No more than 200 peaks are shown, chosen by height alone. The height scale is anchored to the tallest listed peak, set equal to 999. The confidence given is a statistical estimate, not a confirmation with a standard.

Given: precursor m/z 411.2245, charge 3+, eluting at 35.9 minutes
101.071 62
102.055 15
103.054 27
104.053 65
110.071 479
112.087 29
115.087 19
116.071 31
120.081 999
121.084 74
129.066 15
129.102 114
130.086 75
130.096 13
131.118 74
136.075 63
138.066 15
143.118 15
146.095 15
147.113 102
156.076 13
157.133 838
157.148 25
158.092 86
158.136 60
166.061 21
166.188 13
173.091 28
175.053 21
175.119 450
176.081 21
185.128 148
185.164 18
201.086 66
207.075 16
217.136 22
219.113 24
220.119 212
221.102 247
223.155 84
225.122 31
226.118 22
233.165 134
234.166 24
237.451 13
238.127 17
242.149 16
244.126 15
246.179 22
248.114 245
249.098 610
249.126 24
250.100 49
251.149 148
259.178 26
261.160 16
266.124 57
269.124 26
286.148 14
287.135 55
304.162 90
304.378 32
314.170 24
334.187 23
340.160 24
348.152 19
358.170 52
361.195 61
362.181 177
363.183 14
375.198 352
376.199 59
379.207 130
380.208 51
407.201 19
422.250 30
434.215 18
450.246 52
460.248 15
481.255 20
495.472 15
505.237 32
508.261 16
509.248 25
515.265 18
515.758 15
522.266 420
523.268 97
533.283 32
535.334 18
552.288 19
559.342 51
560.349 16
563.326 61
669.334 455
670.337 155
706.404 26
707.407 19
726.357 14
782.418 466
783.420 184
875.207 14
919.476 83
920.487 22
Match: ALQHLFFAER
Certainty: 0.99
Modifications: none
Chemical formula: C58H86N16O14
Precursor error: +0.6 ppm
Intensity explained: 69%
Bond coverage: 8 of 9
Order not shown by the fragments: A1-L2
Peak identities: 175.119 -> y1, 304.162 -> y2, 375.198 -> y3, 522.266 -> y4, 669.334 -> y5, 782.418 -> y6, 919.476 -> y7, 185.128 -> b2, 450.246 -> b4, 563.326 -> b5, 158.092 -> y1-NH3, 286.148 -> y2-H2O, 287.135 -> y2-NH3, 358.170 -> y3-NH3, 505.237 -> y4-NH3, 515.265 -> y8-H2O 2+, 515.758 -> y8-NH3 2+, 157.133 -> a2, 422.250 -> a4, 535.334 -> a5, 173.091 -> internal-AE-CO, 201.086 -> internal-AE, 219.113 -> internal-FA, 223.155 -> internal-HL-CO, 233.165 -> internal-LF-CO, 238.127 -> internal-QH-CO, 242.149 -> internal-LQ, 251.149 -> internal-HL, 261.160 -> internal-LF, 266.124 -> internal-QH, 348.152 -> internal-FAE, 379.207 -> internal-LQH, 101.071 -> immonium Q, 102.055 -> immonium E, 110.071 -> immonium H, 112.087 -> immonium R-NH3, 120.081 -> immonium F, 121.084 -> immonium F iso1, 158.136 -> a2 iso1, 234.166 -> internal-LF-CO iso1, 376.199 -> y3 iso1, 380.208 -> internal-LQH iso1, 523.268 -> y4 iso1, 670.337 -> y5 iso1, 783.420 -> y6 iso1, 920.487 -> y7 iso1

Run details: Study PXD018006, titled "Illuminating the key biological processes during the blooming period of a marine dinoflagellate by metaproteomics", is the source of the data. Taxonomy: Prorocentrum donghaiense. Experimental condition: material: cells (field phytoplankton); setting: coastal sea, dinoflagellate bloom area; extract: tryptic peptides, high-pH reversed-phase fraction. Cleavage enzyme: trypsin. Instrument: Q Exactive HF (fragmentation by HCD).